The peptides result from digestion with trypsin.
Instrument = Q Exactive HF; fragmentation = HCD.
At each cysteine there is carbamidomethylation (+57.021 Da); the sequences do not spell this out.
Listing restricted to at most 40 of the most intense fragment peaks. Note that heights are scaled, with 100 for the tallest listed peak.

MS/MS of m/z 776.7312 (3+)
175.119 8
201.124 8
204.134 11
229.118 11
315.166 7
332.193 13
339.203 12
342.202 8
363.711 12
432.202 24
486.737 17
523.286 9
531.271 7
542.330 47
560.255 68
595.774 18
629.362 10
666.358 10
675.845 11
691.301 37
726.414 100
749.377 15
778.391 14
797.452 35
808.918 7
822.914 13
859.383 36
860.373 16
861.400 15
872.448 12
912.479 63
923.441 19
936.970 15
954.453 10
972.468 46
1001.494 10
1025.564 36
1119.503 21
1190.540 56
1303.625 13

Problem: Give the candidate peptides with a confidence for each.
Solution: LPEGFDAELM(+15.99)ALLDAPSPLQGK [high]

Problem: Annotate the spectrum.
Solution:
ion	m/z
internal LD-CO	201.124
y2+	204.134
internal LD	229.118
y3-NH3+	315.166
y3+	332.193
internal PLQ	339.203
internal LLD	342.202
y7++	363.711
internal PSPLQ	523.286
y5+	542.330
y6+	629.362
y7+	726.414
y8+	797.452
b8+	859.383
y9+	912.479
b9-H2O+	954.453
b9+	972.468
y10+	1025.564
b10+	1119.503
b11+	1190.540
b12+	1303.625

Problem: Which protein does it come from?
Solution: Transketolase, chromosomal (cbbTC, P21725), residues 339 to 360; it is shared, with other genes numbering 1.